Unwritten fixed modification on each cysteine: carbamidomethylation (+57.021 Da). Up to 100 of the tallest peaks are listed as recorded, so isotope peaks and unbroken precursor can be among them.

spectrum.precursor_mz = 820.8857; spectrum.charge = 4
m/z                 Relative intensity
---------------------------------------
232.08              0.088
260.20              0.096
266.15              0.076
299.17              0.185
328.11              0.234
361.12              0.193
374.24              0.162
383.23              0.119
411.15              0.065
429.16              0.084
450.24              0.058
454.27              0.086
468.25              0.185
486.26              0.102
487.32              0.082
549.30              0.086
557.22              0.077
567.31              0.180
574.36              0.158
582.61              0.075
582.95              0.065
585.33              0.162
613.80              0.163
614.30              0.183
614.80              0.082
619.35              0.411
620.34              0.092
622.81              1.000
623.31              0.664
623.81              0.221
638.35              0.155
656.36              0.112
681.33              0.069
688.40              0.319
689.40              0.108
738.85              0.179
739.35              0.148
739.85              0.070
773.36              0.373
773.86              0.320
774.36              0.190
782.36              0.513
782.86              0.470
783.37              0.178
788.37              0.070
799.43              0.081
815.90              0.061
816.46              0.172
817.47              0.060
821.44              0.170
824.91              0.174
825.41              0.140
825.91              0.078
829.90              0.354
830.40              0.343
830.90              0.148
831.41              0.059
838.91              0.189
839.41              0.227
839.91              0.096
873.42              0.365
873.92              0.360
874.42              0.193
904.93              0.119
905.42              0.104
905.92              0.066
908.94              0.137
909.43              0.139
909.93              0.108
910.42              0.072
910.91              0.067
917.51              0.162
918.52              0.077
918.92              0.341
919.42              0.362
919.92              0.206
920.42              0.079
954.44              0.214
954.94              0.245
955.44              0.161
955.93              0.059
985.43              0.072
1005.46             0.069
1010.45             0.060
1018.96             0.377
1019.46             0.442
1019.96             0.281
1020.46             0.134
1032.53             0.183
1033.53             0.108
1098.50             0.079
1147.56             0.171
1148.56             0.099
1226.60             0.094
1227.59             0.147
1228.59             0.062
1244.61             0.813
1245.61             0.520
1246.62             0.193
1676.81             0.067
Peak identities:
260.20,y2
374.24,y3
487.32,y4
574.36,y5
688.40,y6
816.46,y7
917.51,y8
1032.53,y9
1147.56,y10
1244.61,y11
622.81,y11^2+
299.17,b3
681.33,b12^2+
738.85,b13^2+
782.36,b14^2+
1676.81,b15
838.91,b15^2+
918.92,b16^2+
954.44,b17^2+
1018.96,b18^2+
799.43,y7-17
1226.60,y11-18
1227.59,y11-17
613.80,y11-18^2+
614.30,y11-17^2+
773.36,b14-18^2+
829.90,b15-18^2+
910.42,b16-17^2+
1010.45,b18-17^2+
232.08,internal CA
328.11,internal PDD
361.12,internal CAE
429.16,internal PDDT
614.80,y11-17^2+ M+1
623.31,y11^2+ M+1
623.81,y11^2+ M+2
689.40,y6 M+1
739.35,b13^2+ M+1
739.85,b13^2+ M+2
773.86,b14-18^2+ M+1
774.36,b14-18^2+ M+2
782.86,b14^2+ M+1
783.37,b14^2+ M+2
830.40,b15-18^2+ M+1
830.90,b15-18^2+ M+2
831.41,b15-18^2+ M+3
839.41,b15^2+ M+1
839.91,b15^2+ M+2
910.91,b16-17^2+ M+1
918.52,y8 M+1
919.42,b16^2+ M+1
919.92,b16^2+ M+2
920.42,b16^2+ M+3
954.94,b17^2+ M+1
955.44,b17^2+ M+2
955.93,b17^2+ M+3
1019.46,b18^2+ M+1
1019.96,b18^2+ M+2
1020.46,b18^2+ M+3
1033.53,y9 M+1
1148.56,y10 M+1
1228.59,y11-17 M+1
1245.61,y11 M+1
1246.62,y11 M+2
Best candidate: AVQLNFHDGHLEDSICAEPDDTQNSLNIK
Conf.: near certain, 99%
Also possible: none
Mods: only the fixed ones; Calculated mass: 3279.5102 Da; Precursor error: +1.1 ppm; Intensity explained: 75%; Cleavages seen: 17 of 28; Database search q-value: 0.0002; Species: Psylliodes chrysocephalus

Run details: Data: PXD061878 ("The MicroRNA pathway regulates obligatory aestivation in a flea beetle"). This one is from Psylliodes chrysocephalus. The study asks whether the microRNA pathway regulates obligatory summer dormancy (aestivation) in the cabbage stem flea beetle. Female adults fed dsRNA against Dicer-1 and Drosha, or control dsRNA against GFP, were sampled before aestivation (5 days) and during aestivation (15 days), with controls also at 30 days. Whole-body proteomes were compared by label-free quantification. Conditions of this sample: material: whole body, adult females (pool of 4). The proteins had been digested by trypsin. The measurements used Q Exactive as the mass spectrometer and HCD for fragmentation.